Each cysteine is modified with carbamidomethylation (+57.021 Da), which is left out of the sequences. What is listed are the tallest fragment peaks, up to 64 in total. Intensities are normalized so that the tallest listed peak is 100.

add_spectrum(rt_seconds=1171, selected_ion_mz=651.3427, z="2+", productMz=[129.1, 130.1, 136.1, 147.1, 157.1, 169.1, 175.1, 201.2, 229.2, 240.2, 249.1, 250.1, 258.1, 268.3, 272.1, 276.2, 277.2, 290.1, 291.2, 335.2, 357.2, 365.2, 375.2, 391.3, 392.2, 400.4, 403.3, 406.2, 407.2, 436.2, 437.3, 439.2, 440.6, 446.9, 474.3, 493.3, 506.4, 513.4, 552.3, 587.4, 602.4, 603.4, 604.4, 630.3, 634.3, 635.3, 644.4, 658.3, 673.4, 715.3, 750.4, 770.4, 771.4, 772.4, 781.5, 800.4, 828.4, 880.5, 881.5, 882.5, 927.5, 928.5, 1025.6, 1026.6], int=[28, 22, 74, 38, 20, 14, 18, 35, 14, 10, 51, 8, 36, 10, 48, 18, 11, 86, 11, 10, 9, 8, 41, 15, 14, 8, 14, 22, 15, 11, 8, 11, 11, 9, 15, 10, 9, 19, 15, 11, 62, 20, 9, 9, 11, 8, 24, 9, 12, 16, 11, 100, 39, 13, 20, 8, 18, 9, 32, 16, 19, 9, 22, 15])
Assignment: YLDEHGIVVEK (confident, 99%)
PTMs: none
Chemical formula: C59H92N14O19
Calculated monoisotopic mass: 1300.6663 Da
Error: +3.5 ppm
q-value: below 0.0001
Protein: Inducible lysine decarboxylase (cadA, P0A9H4)
Species: Escherichia coli
Neutral mass: 1300.671 Da
Residues the ladder does not order: Y1-L2, D3-E4
Explained peaks:
- y1-H2O, 129.1
- y1, 147.1
- a2, 249.1
- y2-H2O, 258.1
- y2, 276.2
- b2, 277.2
- y3-H2O, 357.2
- y3, 375.2
- y7^2+, 391.3
- y4, 474.3
- a4, 493.3
- y9^2+, 513.4
- y5, 587.4
- a5, 630.3
- y6, 644.4
- b5, 658.3
- b6, 715.3
- y7, 781.5
- a7, 800.4
- b7, 828.4
- b8, 927.5
- b8 13C, 928.5
- y9, 1025.6

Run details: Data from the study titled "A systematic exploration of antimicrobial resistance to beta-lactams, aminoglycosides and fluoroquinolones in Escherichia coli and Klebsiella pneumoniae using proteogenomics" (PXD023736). The sample was sourced from Escherichia coli. Recorded for this sample: material: cell pellet; medium: Mueller-Hinton II broth; time: overnight culture. Protein cleavage by trypsin. The fragmentation method was HCD, and the measurements were made on Orbitrap Fusion Lumos. Fragment tolerance: 0.5 m/z.